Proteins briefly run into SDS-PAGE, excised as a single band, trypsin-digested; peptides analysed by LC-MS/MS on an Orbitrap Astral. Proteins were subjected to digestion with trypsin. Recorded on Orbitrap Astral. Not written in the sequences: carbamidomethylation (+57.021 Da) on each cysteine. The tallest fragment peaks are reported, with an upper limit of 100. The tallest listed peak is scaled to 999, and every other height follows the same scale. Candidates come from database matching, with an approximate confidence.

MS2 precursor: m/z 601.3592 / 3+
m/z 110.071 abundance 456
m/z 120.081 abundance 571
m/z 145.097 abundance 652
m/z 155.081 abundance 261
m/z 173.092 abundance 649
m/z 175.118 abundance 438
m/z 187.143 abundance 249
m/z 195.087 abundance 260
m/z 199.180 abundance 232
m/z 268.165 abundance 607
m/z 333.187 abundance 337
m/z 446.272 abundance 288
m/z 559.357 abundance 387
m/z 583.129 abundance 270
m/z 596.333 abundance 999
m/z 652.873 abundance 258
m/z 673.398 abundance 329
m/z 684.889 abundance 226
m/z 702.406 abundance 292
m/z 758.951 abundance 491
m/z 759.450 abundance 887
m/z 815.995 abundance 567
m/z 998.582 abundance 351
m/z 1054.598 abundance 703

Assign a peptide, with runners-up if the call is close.
  ATLLVLHGPNLNLLGTR, 99%

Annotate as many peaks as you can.
596.333  y11²⁺
759.450  y14²⁺ iso1
1054.598  y10
145.097  a2
173.092  b2
268.165  b3-H2O
758.951  y14²⁺
110.071  immonium H
175.118  y1
559.357  y5
998.582  b10-H2O
333.187  y3
673.398  y6
702.406  y13²⁺
446.272  y4
155.081  b2-H2O
195.087  int. HG
652.873  y12²⁺

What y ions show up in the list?
y1, y3, y4, y5, y6, y10, y11, y12, y13 and y14.

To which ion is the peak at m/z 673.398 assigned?
Peak m/z 673.398 -> y6: the last 6 residues (NLLGTR), charge 1+.

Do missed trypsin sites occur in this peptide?
None.